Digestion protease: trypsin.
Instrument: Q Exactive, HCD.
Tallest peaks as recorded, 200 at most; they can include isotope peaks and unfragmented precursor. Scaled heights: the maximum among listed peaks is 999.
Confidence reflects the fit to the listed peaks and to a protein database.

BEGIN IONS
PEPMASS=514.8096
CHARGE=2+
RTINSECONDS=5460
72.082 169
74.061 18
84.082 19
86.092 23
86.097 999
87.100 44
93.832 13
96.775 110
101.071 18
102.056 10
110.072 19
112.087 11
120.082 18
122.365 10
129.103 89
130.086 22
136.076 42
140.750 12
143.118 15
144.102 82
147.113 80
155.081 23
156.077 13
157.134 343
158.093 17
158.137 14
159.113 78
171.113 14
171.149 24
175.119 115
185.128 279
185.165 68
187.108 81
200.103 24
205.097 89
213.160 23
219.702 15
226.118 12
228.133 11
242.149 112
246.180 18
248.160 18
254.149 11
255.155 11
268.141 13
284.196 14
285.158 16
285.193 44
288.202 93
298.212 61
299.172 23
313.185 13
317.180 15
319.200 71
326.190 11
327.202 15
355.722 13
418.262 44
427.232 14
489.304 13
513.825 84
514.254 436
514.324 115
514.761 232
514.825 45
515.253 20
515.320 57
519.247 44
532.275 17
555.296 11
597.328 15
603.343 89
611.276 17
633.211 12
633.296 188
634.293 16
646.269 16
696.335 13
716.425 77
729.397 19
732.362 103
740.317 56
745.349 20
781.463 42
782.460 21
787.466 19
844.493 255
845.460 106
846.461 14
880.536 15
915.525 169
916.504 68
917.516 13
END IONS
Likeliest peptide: IAGAINGLATK
Match probability: 99%
Modifications: none | Molecular formula: C45H81N13O14 | Error: +2.0 ppm | Explained intensity: 48% | Bonds covered: 10 of 10 | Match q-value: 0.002 | Precursor neutral mass: 1027.605 Da | Specificity: one end was not made by the enzyme | Order not shown by the fragments: none
Explained peaks:
74.061: imm(T)
84.082: imm(K-NH3)
86.097: imm(L/I)
87.100: imm(L/I) M+1
129.103: y1-H2O
130.086: y1-NH3
143.118: GL-CO internal
147.113: y1
157.134: a2
158.137: a2 M+1
171.113: GL internal
185.128: b2
200.103: AGA internal
228.133: IN internal
242.149: b3
248.160: y2
285.158: ING internal
285.193: a4
299.172: AIN internal
313.185: b4
319.200: y3
489.304: y5
597.328: b7
603.343: y6
716.425: y7
781.463: b9
782.460: b9 M+1
787.466: y8
844.493: y9
915.525: y10